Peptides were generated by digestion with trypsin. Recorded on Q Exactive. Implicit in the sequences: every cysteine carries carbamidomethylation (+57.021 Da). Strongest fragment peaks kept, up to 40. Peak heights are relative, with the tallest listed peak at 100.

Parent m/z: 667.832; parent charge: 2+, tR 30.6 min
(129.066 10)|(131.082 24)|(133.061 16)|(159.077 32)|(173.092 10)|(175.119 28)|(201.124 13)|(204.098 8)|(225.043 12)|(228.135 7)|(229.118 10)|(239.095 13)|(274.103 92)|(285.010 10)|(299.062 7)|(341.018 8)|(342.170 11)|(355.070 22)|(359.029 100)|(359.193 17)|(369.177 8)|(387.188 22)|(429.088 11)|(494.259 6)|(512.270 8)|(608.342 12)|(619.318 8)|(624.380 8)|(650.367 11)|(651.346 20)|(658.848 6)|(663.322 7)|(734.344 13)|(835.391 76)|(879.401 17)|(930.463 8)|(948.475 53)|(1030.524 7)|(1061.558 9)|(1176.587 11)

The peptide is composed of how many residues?
The peptide is 14 residues long.

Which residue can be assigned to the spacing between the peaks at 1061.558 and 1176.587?
The two peaks differ by 115.029; this matches aspartate (D), residue mass 115.027.

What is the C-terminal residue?
Glycine (G)

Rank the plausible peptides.
  SADLLTDRGTTAGG - 0.99

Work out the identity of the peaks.
129.066 internal AG, 131.082 a2, 133.061 y2, 159.077 b2, 173.092 internal TA, 201.124 internal DL-CO, 204.098 y3, 229.118 internal DL, 274.103 b3, 359.193 a4, 369.177 b4-H2O, 387.188 b4, 619.318 y7, 734.344 y8, 835.391 y9, 930.463 y10-H2O, 948.475 y10, 1030.524 b10, 1061.558 y11, 1176.587 y12

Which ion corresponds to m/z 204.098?
At m/z 204.098: y3, corresponding to the last 3 residues (AGG), charge 1+.

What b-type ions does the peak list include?
b2, b3, b4 and b10.

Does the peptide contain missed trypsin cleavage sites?
The number of missed sites is 1: after R8.